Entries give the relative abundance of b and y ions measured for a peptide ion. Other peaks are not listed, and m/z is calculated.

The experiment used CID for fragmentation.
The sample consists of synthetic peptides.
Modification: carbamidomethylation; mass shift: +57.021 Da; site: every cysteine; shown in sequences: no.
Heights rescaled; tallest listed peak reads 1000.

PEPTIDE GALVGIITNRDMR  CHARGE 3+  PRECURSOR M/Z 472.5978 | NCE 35
[175.12, 10] [y1]
[242.15, 140] [b3]
[306.16, 60] [y2]
[341.22, 210] [b4]
[346.17, 30] [y5++]
[396.69, 40] [y6++]
[398.24, 40] [b5]
[421.19, 20] [y3]
[453.23, 100] [y7++]
[498.30, 30] [b10++]
[509.78, 110] [y8++]
[511.32, 40] [b6]
[538.29, 1000] [y9++]
[555.82, 20] [b11++]
[587.82, 420] [y10++]
[624.41, 30] [b7]
[644.36, 400] [y11++]
[725.46, 10] [b8]

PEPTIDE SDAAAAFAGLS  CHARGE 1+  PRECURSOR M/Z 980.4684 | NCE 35
[487.21, 10] [b6]
[494.26, 30] [y5]
[565.30, 10] [y6]
[634.28, 80] [b7]
[705.32, 140] [b8]
[762.34, 150] [b9]
[875.43, 1000] [b10]

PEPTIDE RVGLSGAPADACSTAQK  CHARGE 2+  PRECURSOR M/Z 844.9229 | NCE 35
[256.18, 27] [b2]
[275.17, 68] [y2]
[313.20, 68] [b3]
[346.21, 68] [y3]
[369.72, 96] [b8++]
[426.28, 55] [b4]
[440.70, 41] [y8++]
[447.26, 96] [y4]
[476.21, 27] [y9++]
[513.31, 110] [b5]
[524.74, 137] [y10++]
[534.29, 151] [y5]
[570.34, 137] [b6]
[578.28, 27] [b12++]
[641.37, 918] [b7]
[672.32, 55] [b14++]
[688.83, 123] [y14++]
[694.32, 123] [y6]
[707.84, 137] [b15++]
[717.34, 397] [y15++]
[738.43, 137] [b8]
[765.36, 822] [y7]
[766.87, 233] [y16++]
[771.87, 233] [b16++]
[809.46, 411] [b9]
[880.38, 329] [y8]
[924.49, 1000] [b10]
[951.42, 55] [y9]
[995.53, 233] [b11]
[1048.47, 767] [y10]
[1119.51, 27] [y11]
[1155.56, 137] [b12]
[1176.53, 27] [y12]
[1242.59, 137] [b13]
[1263.56, 27] [y13]
[1343.64, 110] [b14]
[1414.67, 288] [b15]
[1433.67, 27] [y15]
[1532.74, 14] [y16]
[1542.73, 178] [b16]

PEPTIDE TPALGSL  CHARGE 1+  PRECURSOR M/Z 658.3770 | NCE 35
[199.11, 80] [b2]
[219.13, 60] [y2]
[270.14, 580] [b3]
[276.16, 60] [y3]
[383.23, 920] [b4]
[389.24, 230] [y4]
[440.25, 510] [b5]
[460.28, 170] [y5]
[527.28, 1000] [b6]
[557.33, 230] [y6]

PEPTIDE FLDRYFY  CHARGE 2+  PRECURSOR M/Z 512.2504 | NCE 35
[182.08, 230] [y1]
[261.16, 160] [b2]
[329.15, 130] [y2]
[348.18, 20] [b5++]
[376.19, 80] [b3]
[421.71, 170] [b6++]
[438.72, 20] [y6++]
[492.21, 40] [y3]
[532.29, 60] [b4]
[648.31, 70] [y4]
[695.35, 220] [b5]
[763.34, 940] [y5]
[842.42, 1000] [b6]
[876.43, 70] [y6]

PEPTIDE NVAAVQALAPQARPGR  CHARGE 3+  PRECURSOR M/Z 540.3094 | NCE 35
[214.12, 70] [b2]
[285.16, 30] [b3]
[356.19, 30] [b4]
[391.23, 120] [y7++]
[426.74, 120] [y8++]
[455.26, 110] [b5]
[483.29, 60] [y9++]
[518.80, 80] [y10++]
[583.32, 160] [b6]
[632.37, 140] [y12++]
[654.36, 30] [b7]
[667.89, 180] [y13++]
[684.39, 10] [y6]
[694.39, 60] [b14++]
[703.40, 1000] [y14++]
[752.94, 40] [y15++]
[767.44, 40] [b8]
[838.48, 40] [b9]

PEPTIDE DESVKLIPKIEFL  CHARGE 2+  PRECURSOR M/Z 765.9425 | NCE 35
[245.08, 90] [b2]
[279.17, 80] [y2]
[332.11, 50] [b3]
[373.73, 30] [y6++]
[393.22, 20] [b7++]
[408.21, 40] [y3]
[430.27, 20] [y7++]
[431.18, 80] [b4]
[441.75, 50] [b8++]
[486.81, 70] [y8++]
[505.80, 50] [b9++]
[521.30, 110] [y4]
[550.86, 40] [y9++]
[559.27, 110] [b5]
[562.34, 80] [b10++]
[600.39, 110] [y10++]
[626.86, 220] [b11++]
[643.91, 400] [y11++]
[649.39, 80] [y5]
[672.36, 460] [b6]
[700.40, 840] [b12++]
[708.43, 830] [y12++]
[746.44, 1000] [y6]
[785.44, 990] [b7]
[859.53, 290] [y7]
[882.49, 60] [b8]
[972.61, 290] [y8]
[1010.59, 90] [b9]
[1100.71, 220] [y9]
[1123.67, 200] [b10]
[1199.78, 30] [y10]
[1252.71, 100] [b11]
[1286.81, 60] [y11]
[1399.78, 10] [b12]

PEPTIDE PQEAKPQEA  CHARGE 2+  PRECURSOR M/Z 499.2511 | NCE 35
[219.10, 10] [y2]
[226.12, 550] [b2]
[355.16, 280] [b3]
[390.21, 20] [b7++]
[426.20, 240] [b4]
[444.21, 440] [y4]
[450.72, 130] [y8++]
[454.73, 330] [b8++]
[554.29, 220] [b5]
[572.30, 150] [y5]
[643.34, 390] [y6]
[651.35, 20] [b6]
[772.38, 1000] [y7]
[779.40, 130] [b7]
[900.44, 110] [y8]

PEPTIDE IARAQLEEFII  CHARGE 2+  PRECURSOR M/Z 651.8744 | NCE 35
[245.19, 30] [y2]
[341.23, 10] [b3]
[392.25, 10] [y3]
[456.25, 20] [b8++]
[521.30, 90] [y4]
[529.79, 570] [b9++]
[540.33, 20] [b5]
[586.33, 1000] [b10++]
[595.33, 20] [y10++]
[782.45, 40] [b7]
[911.49, 70] [b8]
[1058.56, 240] [b9]
[1171.65, 30] [b10]

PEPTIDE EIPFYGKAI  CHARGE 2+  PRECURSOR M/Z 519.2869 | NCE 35
[203.14, 10] [y2]
[243.13, 150] [b2]
[331.23, 10] [y3]
[388.26, 170] [y4]
[398.22, 1000] [y7++]
[418.22, 20] [b7++]
[453.74, 220] [b8++]
[454.77, 100] [y8++]
[487.26, 40] [b4]
[551.32, 70] [y5]
[650.32, 30] [b5]
[698.39, 10] [y6]
[795.44, 530] [y7]
[835.43, 10] [b7]
[906.47, 60] [b8]

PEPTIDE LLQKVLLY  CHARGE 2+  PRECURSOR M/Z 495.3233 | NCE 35
[182.08, 420] [y1]
[227.18, 400] [b2]
[242.17, 20] [b4++]
[295.17, 320] [y2]
[348.24, 160] [b6++]
[355.23, 130] [b3]
[382.24, 210] [y6++]
[404.79, 160] [b7++]
[408.25, 370] [y3]
[438.78, 90] [y7++]
[483.33, 30] [b4]
[507.32, 20] [y4]
[582.40, 170] [b5]
[635.41, 210] [y5]
[695.48, 380] [b6]
[763.47, 1000] [y6]
[808.57, 700] [b7]
[876.56, 30] [y7]